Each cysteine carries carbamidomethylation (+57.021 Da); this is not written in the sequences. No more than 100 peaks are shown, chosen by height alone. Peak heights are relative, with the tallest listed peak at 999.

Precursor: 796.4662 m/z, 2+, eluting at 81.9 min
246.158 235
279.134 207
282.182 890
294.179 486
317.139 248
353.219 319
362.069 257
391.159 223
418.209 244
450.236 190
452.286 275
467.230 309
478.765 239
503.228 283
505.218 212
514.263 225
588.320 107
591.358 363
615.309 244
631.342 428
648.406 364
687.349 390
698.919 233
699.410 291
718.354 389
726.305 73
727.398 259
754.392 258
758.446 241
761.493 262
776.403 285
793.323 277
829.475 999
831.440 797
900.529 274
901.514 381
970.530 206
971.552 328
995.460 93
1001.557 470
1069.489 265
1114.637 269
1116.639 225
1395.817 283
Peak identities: 718.354 [y6]; 831.440 [y7 +L]; 1001.557 [y9 +GL]; 1114.637 [y10 +L]; 1395.817 [y13 +PLA]; 294.179 [b3 +[Delta:H(2)C(2)]-AVP]; 648.406 [b7]; 761.493 [b8 +L]; 282.182 [int. PLA]; 452.286 [int. PLALG]
Candidates:
1. [Delta:H(2)C(2)]-AVPLALGLLCISNPK, strong
Modifications: an acetaldehyde adduct on the N-terminus
Intensity explained: 32%
Backbone bonds with an ion: 7 of 14
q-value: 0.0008
Neutral mass: 1590.918 Da
Stretches of unproven order: A1-V2, L4-A5, C10-K15

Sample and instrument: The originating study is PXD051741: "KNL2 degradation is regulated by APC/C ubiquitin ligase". The analysed material came from Arabidopsis thaliana. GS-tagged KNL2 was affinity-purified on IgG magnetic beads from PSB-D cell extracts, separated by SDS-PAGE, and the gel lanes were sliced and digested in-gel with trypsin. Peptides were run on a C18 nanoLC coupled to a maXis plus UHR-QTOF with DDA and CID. The sample: extract: IgG bead affinity purification, in-gel tryptic digest. The protease used was trypsin. What were the spectra measured on? maXis.